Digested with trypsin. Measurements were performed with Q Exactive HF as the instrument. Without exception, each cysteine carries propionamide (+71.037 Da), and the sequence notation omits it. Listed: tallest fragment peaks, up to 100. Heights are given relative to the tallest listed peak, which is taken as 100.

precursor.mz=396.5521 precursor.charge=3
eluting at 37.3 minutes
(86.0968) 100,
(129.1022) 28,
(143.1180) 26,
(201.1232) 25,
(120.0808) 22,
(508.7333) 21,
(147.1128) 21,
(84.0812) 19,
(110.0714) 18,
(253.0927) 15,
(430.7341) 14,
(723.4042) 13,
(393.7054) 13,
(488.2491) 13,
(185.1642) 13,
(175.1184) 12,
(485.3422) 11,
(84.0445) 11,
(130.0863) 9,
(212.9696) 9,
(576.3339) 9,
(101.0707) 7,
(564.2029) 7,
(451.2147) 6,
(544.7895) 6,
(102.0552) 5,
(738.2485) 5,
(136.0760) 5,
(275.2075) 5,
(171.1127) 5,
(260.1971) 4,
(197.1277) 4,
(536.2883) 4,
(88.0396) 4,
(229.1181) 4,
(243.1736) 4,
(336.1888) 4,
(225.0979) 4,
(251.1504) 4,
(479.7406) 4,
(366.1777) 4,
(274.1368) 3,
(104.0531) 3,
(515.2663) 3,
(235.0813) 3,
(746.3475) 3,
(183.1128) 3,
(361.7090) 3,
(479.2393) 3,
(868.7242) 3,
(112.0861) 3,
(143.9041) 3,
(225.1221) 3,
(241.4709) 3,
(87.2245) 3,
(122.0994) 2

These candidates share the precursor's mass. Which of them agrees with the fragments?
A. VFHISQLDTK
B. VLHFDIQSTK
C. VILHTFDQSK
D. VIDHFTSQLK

D - VIDHFTSQLK.

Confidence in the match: confident
Peak assignments:
86.0968 → L/I immonium
129.1022 → y1-H2O
201.1232 → int(ID-CO)
120.0808 → F immonium
147.1128 → y1
84.0812 → K-NH3 immonium
110.0714 → H immonium
253.0927 → int(DH)
430.7341 → y7^2
723.4042 → y6
488.2491 → y8^2
185.1642 → a2
84.0445 → Q-NH3 immonium
130.0863 → y1-NH3
576.3339 → y5
101.0707 → Q immonium
544.7895 → y9^2
260.1971 → y2
88.0396 → D immonium
229.1181 → int(ID)
243.1736 → y2-NH3
225.0979 → int(DH-CO)
479.7406 → y8-NH3^2
366.1777 → int(IDH)
479.2393 → y8-H2O^2